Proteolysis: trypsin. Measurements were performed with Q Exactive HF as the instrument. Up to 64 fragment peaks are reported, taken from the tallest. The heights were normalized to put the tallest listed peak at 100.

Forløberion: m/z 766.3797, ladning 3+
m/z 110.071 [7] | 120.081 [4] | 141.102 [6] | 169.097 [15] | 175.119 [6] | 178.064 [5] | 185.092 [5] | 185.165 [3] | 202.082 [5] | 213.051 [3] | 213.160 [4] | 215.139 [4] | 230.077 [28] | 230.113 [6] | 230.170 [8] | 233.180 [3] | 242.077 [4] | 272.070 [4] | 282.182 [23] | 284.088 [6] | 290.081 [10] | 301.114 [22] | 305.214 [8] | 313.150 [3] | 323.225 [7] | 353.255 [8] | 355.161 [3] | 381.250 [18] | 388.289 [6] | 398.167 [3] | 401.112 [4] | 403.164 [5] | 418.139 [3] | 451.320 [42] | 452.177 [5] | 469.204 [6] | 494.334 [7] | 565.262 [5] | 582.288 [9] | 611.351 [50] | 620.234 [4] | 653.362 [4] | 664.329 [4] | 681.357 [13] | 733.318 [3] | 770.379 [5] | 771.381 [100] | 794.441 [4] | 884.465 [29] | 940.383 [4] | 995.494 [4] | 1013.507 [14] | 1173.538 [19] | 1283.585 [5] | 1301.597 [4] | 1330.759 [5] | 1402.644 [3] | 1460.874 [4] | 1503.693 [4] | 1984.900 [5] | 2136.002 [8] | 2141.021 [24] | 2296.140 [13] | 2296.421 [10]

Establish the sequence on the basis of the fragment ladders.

The precursor is at m/z 766.3797, its charge is 3+, and its neutral mass is 2296.117 Da.

y ions, from the C-terminus, starting at water plus a proton (19.018):
y1 451.320: +432.302 = K(+304.21)
y2 611.351: +160.031 = C(+57.02)
y3 771.381: +160.030 = C(+57.02)
y4 884.465: +113.084 = L/I
y5 1013.507: +129.042 = E
y6 1173.538: +160.031 = C(+57.02)
y7 1301.597: +128.059 = Q
y8 1402.644: +101.047 = T
y9 1503.693: +101.049 = T
Step from the last y ion to MH+: 793.43 = a gap of unknown composition

b series, read from the N-terminus, starting from a proton (1.007):
b2 230.077: +229.070 = possibly D + N (order not shown)
b3 301.114: +71.037 = A
b4 398.167: +97.053 = P
b5 469.204: +71.037 = A
b6 582.288: +113.084 = L/I
b7 681.357: +99.069 = V
b8 794.441: +113.084 = L/I

Partial sequence: (229.070 Da)APALVLTTQC[Carbamidomethyl]ELC[Carbamidomethyl]C[Carbamidomethyl]K[TMTpro]. L is written for L/I.

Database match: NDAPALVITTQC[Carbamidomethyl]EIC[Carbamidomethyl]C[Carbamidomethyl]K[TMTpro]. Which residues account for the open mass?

Gap 229.070 -> ND (229.070)
Total: 2296.119 Da calculated, 2296.117 Da from the precursor.

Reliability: 99%
Ion assignments:
int(AP-CO): 141.10
int(AP): 169.10
int(LV-CO): 185.17
a2+: 202.08
b2-NH3+: 213.05
int(LV): 213.16
int(IT): 215.14
b2+: 230.08
int(TQ): 230.11
int(C[Carbamidomethyl]E-H2O): 272.07
int(PAL): 282.18
b3-NH3+: 284.09
int(C[Carbamidomethyl]E): 290.08
b3+: 301.11
cleaved tag: 305.21
int(DAPA): 355.16
int(PALV): 381.25
b4+: 398.17
int(C[Carbamidomethyl]EI): 403.16
int(QC[Carbamidomethyl]E): 418.14
y1+: 451.32
b5-NH3+: 452.18
b5+: 469.20
int(PALVI): 494.33
b6-NH3+: 565.26
b6+: 582.29
y2+: 611.35
a7+: 653.36
b7-NH3+: 664.33
b7+: 681.36
y3+: 771.38
b8+: 794.44
y4+: 884.47
y5-H2O+: 995.49
y5+: 1013.51
y6+: 1173.54
y7-H2O+: 1283.59
y7+: 1301.60
y8+: 1402.64
y9+: 1503.69